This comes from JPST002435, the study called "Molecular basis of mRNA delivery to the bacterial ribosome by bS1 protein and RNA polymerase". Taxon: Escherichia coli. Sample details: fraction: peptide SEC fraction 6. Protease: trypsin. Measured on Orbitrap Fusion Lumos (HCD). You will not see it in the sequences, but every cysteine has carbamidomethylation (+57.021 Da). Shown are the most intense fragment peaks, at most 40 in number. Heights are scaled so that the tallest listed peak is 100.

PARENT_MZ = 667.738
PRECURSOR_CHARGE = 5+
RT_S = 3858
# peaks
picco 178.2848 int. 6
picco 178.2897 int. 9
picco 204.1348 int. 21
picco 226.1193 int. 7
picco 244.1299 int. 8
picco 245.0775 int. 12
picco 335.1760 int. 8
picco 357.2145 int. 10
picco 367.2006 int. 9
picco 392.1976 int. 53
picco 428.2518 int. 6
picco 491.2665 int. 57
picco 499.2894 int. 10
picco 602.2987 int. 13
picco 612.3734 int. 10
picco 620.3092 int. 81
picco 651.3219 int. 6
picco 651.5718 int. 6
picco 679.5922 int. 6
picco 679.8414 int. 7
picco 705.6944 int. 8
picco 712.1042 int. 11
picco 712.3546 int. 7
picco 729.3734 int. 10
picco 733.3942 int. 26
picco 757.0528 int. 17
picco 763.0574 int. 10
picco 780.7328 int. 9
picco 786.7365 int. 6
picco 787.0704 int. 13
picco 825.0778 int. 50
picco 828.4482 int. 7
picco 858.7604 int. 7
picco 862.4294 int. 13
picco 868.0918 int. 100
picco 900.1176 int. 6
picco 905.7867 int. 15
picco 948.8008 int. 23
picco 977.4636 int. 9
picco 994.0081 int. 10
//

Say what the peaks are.
y2 204.13 | y3 335.18 | y4 392.20 | y5 491.27 | y6 620.31 | y7 733.39 | y7++ 367.20 | y8 862.43 | y9 977.46 | b2 244.13 | b3 357.21 | b4 428.25 | b5 499.29 | b6 612.37 | b8 828.45 | b18++ 994.01 | b19+++ 705.69 | b20+++ 729.37 | b21+++ 763.06 | b22+++ 786.74 | b23+++ 825.08 | b24+++ 868.09 | b25+++ 905.79 | b26+++ 948.80 | y6-H2O 602.30 | b2-H2O 226.12 | int. DE 245.08 | b22+++ isotope 787.07

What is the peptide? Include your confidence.
DKLAAITDWTAENVHHAIQATADELEVGMGK, probability 99%